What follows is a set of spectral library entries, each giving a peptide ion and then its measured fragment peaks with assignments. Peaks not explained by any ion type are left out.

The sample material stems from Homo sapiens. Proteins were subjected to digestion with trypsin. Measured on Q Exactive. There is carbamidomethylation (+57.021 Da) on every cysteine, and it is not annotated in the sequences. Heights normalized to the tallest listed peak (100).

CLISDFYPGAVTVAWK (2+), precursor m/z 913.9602
120.082 58 Imm-F
133.041 18 a1
136.076 56 Imm-Y
147.113 16 y1
159.092 46 Imm-W
171.113 9 int(AV)
173.130 9 int(IS-CO)
201.124 17 int(IS)
226.120 23 int(PGA)
228.135 9 int(GAV)
246.130 100 a2
274.123 57 b2
325.188 13 int(PGAV)
387.208 31 b3
404.232 8 y3
474.237 8 b4
503.296 15 y4
604.350 11 y5
928.522 51 y9
1091.578 15 y10
1440.705 36 y13
Probability: 99%